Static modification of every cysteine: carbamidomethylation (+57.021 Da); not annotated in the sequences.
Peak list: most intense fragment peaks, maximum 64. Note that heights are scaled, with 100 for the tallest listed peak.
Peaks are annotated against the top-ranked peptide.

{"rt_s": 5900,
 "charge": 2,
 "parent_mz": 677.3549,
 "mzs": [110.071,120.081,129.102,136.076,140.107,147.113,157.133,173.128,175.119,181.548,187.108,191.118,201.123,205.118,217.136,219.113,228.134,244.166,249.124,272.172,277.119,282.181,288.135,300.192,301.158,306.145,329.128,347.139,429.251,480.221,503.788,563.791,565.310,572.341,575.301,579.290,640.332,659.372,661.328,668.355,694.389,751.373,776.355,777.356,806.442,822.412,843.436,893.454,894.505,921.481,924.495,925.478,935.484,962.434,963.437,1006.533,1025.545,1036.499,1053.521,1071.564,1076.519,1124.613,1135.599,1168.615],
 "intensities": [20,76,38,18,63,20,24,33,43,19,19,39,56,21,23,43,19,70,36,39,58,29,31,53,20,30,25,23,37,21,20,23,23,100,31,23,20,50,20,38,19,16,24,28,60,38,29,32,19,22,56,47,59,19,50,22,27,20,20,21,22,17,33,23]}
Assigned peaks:
- 147.113: y1
- 572.341: y5
- 659.372: y6
- 806.442: y7
- 935.484: y8
- 1135.599: y10
- 219.113: b2
- 306.145: b3
- 129.102: y1-H2O
- 288.135: b3-H2O
- 191.118: a2
- 668.355: precursor-H2O++
- 120.081: F immonium
Plausible peptides:
  FASLEFSPGSK(+56.03)K	strong
Modified residues: propionylation on K11; Formula: C63H96N14O19; Error: -1.7 ppm; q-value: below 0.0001; Protein's organism: Homo sapiens; Neutral mass: 1352.695 Da; Order not fixed by the main ion series: F1-A2, P8-K11

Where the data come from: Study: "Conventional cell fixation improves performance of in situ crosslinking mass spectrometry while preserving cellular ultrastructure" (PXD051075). Species in the dataset: Escherichia coli and Homo sapiens. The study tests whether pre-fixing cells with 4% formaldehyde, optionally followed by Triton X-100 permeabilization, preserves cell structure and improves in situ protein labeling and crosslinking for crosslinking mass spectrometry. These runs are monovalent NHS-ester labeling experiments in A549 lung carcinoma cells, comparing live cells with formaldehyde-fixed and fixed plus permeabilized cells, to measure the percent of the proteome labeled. Experimental condition: strain: A549; material: cells; treatment: 4% formaldehyde fixation; dose: 1 mM labeling reagent; time: 30 min labeling; medium: Ham's F-12K with 10% FBS. Proteins were proteolysed with trypsin. Spectra were recorded on Orbitrap Eclipse using HCD fragmentation.